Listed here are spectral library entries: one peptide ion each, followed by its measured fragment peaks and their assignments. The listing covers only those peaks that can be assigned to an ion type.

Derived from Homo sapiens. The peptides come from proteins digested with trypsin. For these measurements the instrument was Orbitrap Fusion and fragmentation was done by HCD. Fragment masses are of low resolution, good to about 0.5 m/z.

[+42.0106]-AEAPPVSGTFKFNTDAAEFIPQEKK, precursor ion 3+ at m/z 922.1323
(129.10 6%) (y1-18)
(243.12 29%) (b2)
(275.23 4%) (y2)
(314.10 18%) (b3)
(629.40 42%) (y5)
(630.45 11%) (y5 iso1)
(742.62 6%) (y6)
(785.74 11%) (y21^3+)
(812.09 16%) (y22-18^3+ or y22-17^3+)
(818.13 100%) (y22^3+)
(889.53 13%) (y7)
(938.43 4%) (b18^2+)
(1018.60 6%) (y8)
(1036.20 7%) (y18^2+)
(1079.83 14%) (y19^2+)
(1089.67 10%) (y9)
(1160.72 8%) (y10)
(1161.87 6%) (y10 iso1)
(1177.94 33%) (y21^2+)
(1226.47 66%) (y22^2+)
(1275.79 4%) (y11)
Posterior probability: 99%

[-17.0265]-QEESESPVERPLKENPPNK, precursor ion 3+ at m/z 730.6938
(129.16 15%) (y1-18)
(241.16 17%) (b2)
(370.21 9%) (b3)
(439.26 11%) (b4-18)
(455.28 20%) (y4)
(456.30 8%) (y4 iso1)
(457.26 9%) (b4)
(506.92 11%) (y13^3+)
(568.37 9%) (b5-18)
(569.38 10%) (y5)
(597.18 11%) (y10^2+)
(661.44 17%) (y11^2+)
(698.55 13%) (y6)
(724.75 22%) (prec-18^3+)
(759.68 100%) (y13^2+)
(803.21 92%) (y14^2+)
(858.75 13%) (y15-18^2+)
(867.74 30%) (y15^2+)
(911.26 39%) (y16^2+)
Posterior probability: 99%

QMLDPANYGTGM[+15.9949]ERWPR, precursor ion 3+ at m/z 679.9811
(136.12 5%) (immonium Y)
(232.17 8%) (a2)
(242.17 8%) (b2-18)
(260.15 5%) (b2)
(356.18 6%) (b3-17)
(470.29 18%) (b4-18)
(517.89 16%) (y13^3+)
(553.46 7%) (y9^2+)
(648.06 13%) (b12^2+)
(674.37 59%) (prec-18^3+)
(776.16 100%) (y13^2+)
(833.68 22%) (y14^2+)
(890.26 19%) (y15^2+ or y6)
(955.76 6%) (y16^2+)
Posterior probability: 99%